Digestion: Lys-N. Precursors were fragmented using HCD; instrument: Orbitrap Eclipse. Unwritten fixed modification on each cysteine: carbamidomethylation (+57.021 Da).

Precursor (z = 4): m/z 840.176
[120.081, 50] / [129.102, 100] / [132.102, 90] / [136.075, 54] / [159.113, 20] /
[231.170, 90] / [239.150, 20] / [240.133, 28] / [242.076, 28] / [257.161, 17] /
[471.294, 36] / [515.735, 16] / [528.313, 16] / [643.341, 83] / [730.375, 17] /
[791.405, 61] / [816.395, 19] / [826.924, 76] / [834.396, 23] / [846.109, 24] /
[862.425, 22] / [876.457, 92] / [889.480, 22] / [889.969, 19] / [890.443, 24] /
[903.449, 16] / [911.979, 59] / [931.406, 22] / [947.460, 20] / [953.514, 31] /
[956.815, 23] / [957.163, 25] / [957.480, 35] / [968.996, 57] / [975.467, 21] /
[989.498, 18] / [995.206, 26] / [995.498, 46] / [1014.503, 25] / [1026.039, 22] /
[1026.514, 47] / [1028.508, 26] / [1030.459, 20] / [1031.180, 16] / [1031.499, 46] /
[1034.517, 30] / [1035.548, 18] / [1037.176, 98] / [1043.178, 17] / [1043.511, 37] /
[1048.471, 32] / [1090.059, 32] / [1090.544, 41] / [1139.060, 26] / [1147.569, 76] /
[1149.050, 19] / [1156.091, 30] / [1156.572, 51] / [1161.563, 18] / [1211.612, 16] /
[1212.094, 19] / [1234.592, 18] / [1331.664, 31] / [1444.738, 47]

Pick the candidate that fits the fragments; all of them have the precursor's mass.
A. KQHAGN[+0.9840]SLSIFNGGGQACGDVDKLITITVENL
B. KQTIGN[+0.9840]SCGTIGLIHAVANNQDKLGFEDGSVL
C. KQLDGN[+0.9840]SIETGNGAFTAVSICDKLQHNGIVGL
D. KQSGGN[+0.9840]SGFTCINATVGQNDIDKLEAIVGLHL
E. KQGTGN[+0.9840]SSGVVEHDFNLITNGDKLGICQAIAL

B (KQTIGN[+0.9840]SCGTIGLIHAVANNQDKLGFEDGSVL).

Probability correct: 0.98
What each peak is:
120.081 b2-H2O 2+
132.102 y1
231.170 y2
239.150 b2-H2O
240.133 b2-NH3
257.161 b2
471.294 b4
515.735 b10-H2O 2+
528.313 b5
643.341 b6
730.375 b7
791.405 b15 2+
826.924 b16 2+
876.457 b17 2+
911.979 b18 2+
956.815 b27 3+
957.480 y18 2+
968.996 b19 2+
1030.459 b10-H2O
1034.517 y30 3+
1043.178 b30 3+
1043.511 b30 3+ isotope
1048.471 b10
1090.059 b21 2+
1090.544 y21-NH3 2+
1139.060 b22-NH3 2+
1147.569 b22 2+
1161.563 b11
1211.612 b23 2+
1331.664 b13
1444.738 b14